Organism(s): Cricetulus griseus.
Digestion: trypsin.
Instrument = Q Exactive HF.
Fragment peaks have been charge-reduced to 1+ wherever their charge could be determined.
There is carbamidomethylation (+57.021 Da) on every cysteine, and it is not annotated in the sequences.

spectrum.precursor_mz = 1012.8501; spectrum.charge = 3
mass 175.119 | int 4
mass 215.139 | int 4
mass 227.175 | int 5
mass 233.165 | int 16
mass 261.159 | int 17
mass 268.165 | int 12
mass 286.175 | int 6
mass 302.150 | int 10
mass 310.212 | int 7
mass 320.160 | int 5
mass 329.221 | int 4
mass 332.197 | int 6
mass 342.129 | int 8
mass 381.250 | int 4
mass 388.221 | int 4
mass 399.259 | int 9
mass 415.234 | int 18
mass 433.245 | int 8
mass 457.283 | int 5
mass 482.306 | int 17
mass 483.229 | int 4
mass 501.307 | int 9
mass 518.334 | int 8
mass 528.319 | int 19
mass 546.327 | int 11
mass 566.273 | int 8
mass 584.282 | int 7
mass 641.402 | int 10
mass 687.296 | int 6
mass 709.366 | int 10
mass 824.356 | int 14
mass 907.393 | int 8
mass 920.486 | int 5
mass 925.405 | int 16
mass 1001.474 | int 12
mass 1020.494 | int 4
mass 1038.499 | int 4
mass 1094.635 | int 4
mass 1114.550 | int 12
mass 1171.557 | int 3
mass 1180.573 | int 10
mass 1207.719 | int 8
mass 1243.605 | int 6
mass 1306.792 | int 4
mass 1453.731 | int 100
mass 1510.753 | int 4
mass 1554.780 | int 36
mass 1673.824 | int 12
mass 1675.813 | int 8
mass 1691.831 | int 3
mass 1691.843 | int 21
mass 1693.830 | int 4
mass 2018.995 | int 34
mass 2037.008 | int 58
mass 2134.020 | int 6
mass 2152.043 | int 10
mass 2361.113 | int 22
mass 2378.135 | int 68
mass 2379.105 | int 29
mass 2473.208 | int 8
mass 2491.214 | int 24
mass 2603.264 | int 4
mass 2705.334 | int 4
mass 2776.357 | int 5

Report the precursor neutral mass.
M = (m/z − 1.00728) × 3 = 3035.528 Da.

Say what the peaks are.
175.119,y1 +R
709.366,y6
1001.474,y8 +YE
1114.550,y9 +L
1243.605,y10 +E
1453.731,y12 +PL
1554.780,y13 +T
1691.843,y14 +H
2037.008,y17 +PTF
2152.043,y18 +D
2378.135,y20 +PE
2705.334,y23 +TLL
2776.357,y24 +A
261.159,b2 +LF
332.197,b3 +A
433.245,b4 +T
546.327,b5 +L
2491.214,b21
1673.824,y14-H2O
2018.995,y17-H2O
2134.020,y18-H2O
2361.113,y20-NH3
1180.573,y20-H2O++
415.234,b4-H2O
528.319,b5-H2O
641.402,b6-H2O
2473.208,b21-H2O
233.165,a2
518.334,a5
215.139,TL internal
227.175,LL internal
268.165,ATL-H2O internal
286.175,ATL internal
302.150,FAT-H2O internal
320.160,FAT internal
342.129,PED internal
399.259,ATLL internal
584.282,PTFHT internal
687.296,PEDPTF internal

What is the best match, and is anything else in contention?
#1 LFATLLPEDPTFHTPLELYEYAQATR	0.99